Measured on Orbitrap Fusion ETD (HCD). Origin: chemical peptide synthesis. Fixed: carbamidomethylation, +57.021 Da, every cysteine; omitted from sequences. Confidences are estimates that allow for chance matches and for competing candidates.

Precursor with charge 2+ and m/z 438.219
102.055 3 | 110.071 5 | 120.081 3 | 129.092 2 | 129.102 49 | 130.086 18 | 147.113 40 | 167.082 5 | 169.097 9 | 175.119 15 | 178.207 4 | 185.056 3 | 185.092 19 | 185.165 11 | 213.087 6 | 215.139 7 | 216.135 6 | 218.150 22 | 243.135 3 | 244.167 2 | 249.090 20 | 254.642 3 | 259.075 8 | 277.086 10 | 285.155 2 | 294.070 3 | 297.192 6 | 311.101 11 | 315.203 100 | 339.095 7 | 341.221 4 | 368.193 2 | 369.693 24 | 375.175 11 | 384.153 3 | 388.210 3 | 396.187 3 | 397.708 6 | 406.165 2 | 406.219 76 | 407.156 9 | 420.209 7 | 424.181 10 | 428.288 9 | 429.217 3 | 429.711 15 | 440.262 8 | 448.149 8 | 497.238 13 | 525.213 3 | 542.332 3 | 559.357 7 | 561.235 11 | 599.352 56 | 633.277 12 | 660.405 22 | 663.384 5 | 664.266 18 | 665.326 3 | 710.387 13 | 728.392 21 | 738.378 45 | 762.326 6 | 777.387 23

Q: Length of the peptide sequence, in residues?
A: 8 residues in total.

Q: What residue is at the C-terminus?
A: K = lysine.

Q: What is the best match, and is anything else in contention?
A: M(ox)EGNLPAK
Chance of being right: 0.99
Runners-up: none found

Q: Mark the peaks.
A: 102.06 (imm. E), 129.10 (y1-H2O), 130.09 (y1-NH3), 147.11 (y1), 169.10 (int(PA)), 213.09 (b2-CH4SO), 218.15 (y2), 249.09 (a2), 259.08 (b2-H2O), 277.09 (b2), 285.16 (int(GNL)), 297.19 (y3-H2O), 315.20 (y3), 384.15 (b4-CH4SO), 406.22 (parent-CH4SO^2), 428.29 (y4), 429.22 (parent-H2O^2), 448.15 (b4), 497.24 (b5-CH4SO), 542.33 (y5), 561.24 (b5), 599.35 (y6), 665.33 (b7-CH4SO), 710.39 (y7-H2O), 728.39 (y7)

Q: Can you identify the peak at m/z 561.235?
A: The signal at m/z 561.235 is annotated b5: the first 5 residues (MEGNL), charge 1+.

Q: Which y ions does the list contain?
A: y1, y2, y3, y4, y5, y6 and y7.

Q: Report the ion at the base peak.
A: Identity of m/z 315.203: y3 - the last 3 residues (PAK), charge 1+.

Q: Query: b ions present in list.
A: b2, b4 and b5.